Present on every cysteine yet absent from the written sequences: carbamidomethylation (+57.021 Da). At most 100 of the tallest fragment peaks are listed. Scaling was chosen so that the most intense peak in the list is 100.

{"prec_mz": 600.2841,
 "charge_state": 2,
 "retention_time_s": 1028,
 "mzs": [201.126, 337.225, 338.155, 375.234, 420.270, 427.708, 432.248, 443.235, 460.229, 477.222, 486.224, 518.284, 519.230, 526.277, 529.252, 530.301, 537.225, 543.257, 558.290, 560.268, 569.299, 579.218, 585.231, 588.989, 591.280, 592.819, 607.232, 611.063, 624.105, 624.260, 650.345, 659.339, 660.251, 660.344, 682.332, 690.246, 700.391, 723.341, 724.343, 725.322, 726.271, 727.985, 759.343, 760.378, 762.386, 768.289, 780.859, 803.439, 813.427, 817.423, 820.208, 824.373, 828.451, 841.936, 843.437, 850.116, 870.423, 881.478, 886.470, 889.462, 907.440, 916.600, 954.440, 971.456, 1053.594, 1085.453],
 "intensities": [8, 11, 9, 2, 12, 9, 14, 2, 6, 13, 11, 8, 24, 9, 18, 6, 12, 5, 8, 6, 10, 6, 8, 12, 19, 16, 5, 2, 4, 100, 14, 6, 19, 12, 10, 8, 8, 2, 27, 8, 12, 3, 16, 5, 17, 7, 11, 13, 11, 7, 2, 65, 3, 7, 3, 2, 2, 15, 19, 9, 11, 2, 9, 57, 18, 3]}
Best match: DIFTVSM(+15.99)NEK, probability 0.99
Mods: oxidation on M7
Elemental formula: C51H82N12O19S
Theoretical neutral mass: 1198.5540 Da
Precursor error: -0.3 ppm
Share of listed intensity explained: 42%
Cleavages seen: 5 of 9
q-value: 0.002
From protein: Sulfotransferase 4A1 (Sult4a1, P63046)
Observed mass: 1198.554 Da
Peak annotations:
  624.260 y5
  824.373 y7
  971.456 y8
  519.230 y4-H2O
  591.280 precursor-H2O++
  477.222 y8-H2O++
  537.225 y4
  486.224 y8++
  907.440 y8-CH4SO
  558.290 b5-H2O
  201.126 a2
  760.378 y7-CH4SO
  607.232 y5-NH3
  723.341 y6

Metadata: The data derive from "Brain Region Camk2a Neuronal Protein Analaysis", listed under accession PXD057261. Source species: Mus musculus. Sample conditions: extract: BONCAT-labelled protein enrichment (DBCO beads). Proteins were proteolysed with trypsin. Recorded on timsTOF Pro.